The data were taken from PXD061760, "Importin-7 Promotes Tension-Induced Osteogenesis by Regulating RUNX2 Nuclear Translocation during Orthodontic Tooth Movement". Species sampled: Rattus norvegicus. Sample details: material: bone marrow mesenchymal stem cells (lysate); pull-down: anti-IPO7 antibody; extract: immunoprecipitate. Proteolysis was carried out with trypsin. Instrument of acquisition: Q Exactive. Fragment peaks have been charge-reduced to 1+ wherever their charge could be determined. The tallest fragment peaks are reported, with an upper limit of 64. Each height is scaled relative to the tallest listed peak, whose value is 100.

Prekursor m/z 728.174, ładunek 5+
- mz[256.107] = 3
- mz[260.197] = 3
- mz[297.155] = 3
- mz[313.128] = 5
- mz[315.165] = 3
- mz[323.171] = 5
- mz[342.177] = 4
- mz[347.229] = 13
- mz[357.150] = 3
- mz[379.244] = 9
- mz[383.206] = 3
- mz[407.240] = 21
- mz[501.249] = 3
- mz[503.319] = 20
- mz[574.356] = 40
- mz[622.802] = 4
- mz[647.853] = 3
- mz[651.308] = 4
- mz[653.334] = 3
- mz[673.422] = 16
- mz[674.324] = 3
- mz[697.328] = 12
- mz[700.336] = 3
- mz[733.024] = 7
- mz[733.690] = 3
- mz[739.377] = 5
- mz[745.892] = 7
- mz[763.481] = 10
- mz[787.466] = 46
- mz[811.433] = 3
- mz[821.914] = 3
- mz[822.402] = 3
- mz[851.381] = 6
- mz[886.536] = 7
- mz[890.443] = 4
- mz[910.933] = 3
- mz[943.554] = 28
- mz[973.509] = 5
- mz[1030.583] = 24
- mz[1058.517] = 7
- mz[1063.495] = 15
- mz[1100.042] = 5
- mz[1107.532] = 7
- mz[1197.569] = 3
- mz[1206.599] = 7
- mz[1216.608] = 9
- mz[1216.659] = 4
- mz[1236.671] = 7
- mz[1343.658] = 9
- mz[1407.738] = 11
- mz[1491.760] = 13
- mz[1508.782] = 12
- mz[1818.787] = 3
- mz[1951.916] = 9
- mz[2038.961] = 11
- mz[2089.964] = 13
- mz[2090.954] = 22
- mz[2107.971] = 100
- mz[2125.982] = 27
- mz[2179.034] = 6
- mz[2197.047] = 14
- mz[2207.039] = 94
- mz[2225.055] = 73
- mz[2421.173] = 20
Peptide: LGVHPLSC[+57.0215]HGWVLGEHGDSSVPVWSGVNVAGVSLK 0.99
Chemical formula: C163H250N46O47S | Matched intensity: 75% | Bonds covered: 21 of 34 | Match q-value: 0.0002 | Neutral mass: 3635.834 Da
Peak annotations: 260.197 -> y2, 347.229 -> y3, 503.319 -> y5, 574.356 -> y6, 673.422 -> y7, 787.466 -> y8, 886.536 -> y9, 943.554 -> y10, 1030.583 -> y11, 1216.659 -> y12, 407.240 -> b4, 501.249 -> b9++, 1058.517 -> b10, 622.802 -> b11++, 1343.658 -> b12, 821.914 -> b15++, 890.443 -> b16++, 1951.916 -> b18, 651.308 -> b18+++, 2038.961 -> b19, 2125.982 -> b20, 1063.495 -> b20++, 2225.055 -> b21, 2421.173 -> b23, 2107.971 -> b20-H2O, 2207.039 -> b21-H2O, 379.244 -> a4, 2197.047 -> a21, 315.165 -> int(AGVS), 342.177 -> int(NVAG), 383.206 -> int(PVW)